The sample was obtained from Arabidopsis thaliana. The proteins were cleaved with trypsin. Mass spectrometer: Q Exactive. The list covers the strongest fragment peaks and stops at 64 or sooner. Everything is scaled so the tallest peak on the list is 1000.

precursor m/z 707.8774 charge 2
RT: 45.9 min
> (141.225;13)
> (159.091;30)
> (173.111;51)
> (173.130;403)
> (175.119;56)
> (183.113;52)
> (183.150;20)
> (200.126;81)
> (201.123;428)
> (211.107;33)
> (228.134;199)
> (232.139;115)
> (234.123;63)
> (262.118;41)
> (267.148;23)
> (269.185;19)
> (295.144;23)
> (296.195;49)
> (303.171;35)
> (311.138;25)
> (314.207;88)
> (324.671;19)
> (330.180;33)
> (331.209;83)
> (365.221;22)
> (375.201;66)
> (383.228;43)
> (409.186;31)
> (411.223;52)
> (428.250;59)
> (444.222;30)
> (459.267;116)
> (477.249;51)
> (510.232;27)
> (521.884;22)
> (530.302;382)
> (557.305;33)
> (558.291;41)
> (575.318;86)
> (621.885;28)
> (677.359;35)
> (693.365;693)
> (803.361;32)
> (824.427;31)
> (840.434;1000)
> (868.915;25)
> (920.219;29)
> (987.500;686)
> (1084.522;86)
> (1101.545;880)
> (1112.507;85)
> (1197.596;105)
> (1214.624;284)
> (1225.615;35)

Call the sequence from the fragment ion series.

For precursor m/z 707.8774 and charge 2+: neutral mass 1413.740 Da.

y series (read from the C-terminus; start 19.018, water plus a proton):
y1 175.119: +156.101 = R
y2 232.139: +57.020 = G
y3 331.209: +99.070 = V
y4 459.267: +128.058 = Q
y5 530.302: +71.035 = A
y6 693.365: +163.063 = Y
y7 840.434: +147.069 = F
y8 987.500: +147.066 = F
y9 1101.545: +114.045 = N
y10 1214.624: +113.079 = L/I
Last y -> MH+ (whole peptide): 200.12 = perhaps L/I + S, or T + V (order unknown)

Stepping through the b ions from the N-terminus, beginning from a proton (1.007):
b2 201.123: +200.116 = perhaps L/I + S, or T + V (order unknown)
b3 314.207: +113.084 = L/I
b4 428.250: +114.043 = N
b5 575.318: +147.068 = F

The steps fix [gap 200.116]LNFFYAQVGR, where a mass stands for residues that they leave open. L = Leu or Ile.

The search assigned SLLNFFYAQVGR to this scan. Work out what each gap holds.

SL weighs 200.116, for the gap of 200.116.
Total: 1413.740 Da calculated, 1413.740 Da from the precursor.

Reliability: 99%
What each peak is:
m/z 175.119: y1+
m/z 232.139: y2+
m/z 331.209: y3+
m/z 459.267: y4+
m/z 530.302: y5+
m/z 693.365: y6+
m/z 840.434: y7+
m/z 987.500: y8+
m/z 1101.545: y9+
m/z 1214.624: y10+
m/z 201.123: b2+
m/z 314.207: b3+
m/z 428.250: b4+
m/z 575.318: b5+
m/z 1084.522: y9-NH3+
m/z 1197.596: y10-NH3+
m/z 183.113: b2-H2O+
m/z 296.195: b3-H2O+
m/z 411.223: b4-NH3+
m/z 557.305: b5-H2O+
m/z 558.291: b5-NH3+
m/z 173.130: a2+
m/z 228.134: internal-LN
m/z 234.123: internal-NF-CO
m/z 262.118: internal-NF
m/z 267.148: internal-FF-CO
m/z 295.144: internal-FF
m/z 311.138: internal-FY
m/z 375.201: internal-LNF
m/z 409.186: internal-NFF
m/z 510.232: internal-FYAQ